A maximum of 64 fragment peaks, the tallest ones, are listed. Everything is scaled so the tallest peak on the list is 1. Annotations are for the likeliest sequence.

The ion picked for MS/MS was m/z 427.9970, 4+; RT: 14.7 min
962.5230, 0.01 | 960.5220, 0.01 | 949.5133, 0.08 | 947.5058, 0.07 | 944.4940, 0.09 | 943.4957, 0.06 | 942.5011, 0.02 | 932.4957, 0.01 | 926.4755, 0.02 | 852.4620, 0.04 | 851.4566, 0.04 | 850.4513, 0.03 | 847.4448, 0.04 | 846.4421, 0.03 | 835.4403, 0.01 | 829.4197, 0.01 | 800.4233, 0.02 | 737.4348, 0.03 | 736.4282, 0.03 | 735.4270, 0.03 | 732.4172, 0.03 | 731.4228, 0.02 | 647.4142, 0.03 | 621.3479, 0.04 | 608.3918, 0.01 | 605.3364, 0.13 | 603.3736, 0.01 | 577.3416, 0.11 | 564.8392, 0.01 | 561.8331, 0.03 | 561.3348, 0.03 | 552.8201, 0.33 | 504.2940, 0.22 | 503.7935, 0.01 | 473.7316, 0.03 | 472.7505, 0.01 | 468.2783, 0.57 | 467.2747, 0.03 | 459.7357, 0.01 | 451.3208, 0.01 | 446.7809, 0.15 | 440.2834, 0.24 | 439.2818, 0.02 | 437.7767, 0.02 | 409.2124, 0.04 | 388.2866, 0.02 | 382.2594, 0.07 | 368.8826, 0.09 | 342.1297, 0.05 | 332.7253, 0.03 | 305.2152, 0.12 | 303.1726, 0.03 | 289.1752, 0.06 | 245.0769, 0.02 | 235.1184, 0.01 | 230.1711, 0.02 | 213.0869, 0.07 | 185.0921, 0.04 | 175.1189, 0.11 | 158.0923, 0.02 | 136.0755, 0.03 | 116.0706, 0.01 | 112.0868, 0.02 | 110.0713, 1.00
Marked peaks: y(1) +R at 175.1189; y(3)++ +GK(tmtpro) at 332.7253; y(4)++ +V at 382.2594; y(5)++ +E at 446.7809; y(6)++ +D at 504.2940; y(7)++ +P at 552.8201; y(7)+++ at 368.8826; y(8)++ +H at 621.3479; b(1) +(tmtpro)-Y at 468.2783; b(2) +H at 605.3364; b(2)++ at 303.1726; b(4)++ +PD at 409.2124; b(5)++ +E at 473.7316; y(1)-NH3 at 158.0923; y(3)-NH3 at 647.4142; y(5)-H2O++ at 437.7767; a(1) at 440.2834; a(2) at 577.3416; PD-CO internal at 185.0921; PD internal at 213.0869; HP internal at 235.1184; DE internal at 245.0769; PDE internal at 342.1297; imm H at 110.0713; imm R-NH3 at 112.0868; imm Y at 136.0755; cleaved tag at 305.2152
Call: (tmtpro)-YHPDEVGK(tmtpro)R, probability 99%
Formula: C64[13C]14H123N17[15N]4O21; Theoretical neutral mass: 1707.9553 Da; Explained intensity: 77%; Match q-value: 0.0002; Measured neutral mass: 1707.959 Da

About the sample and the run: Origin (species): Homo sapiens. Experimental condition: material: cells. Cleaved with trypsin. Fragmentation method: HCD.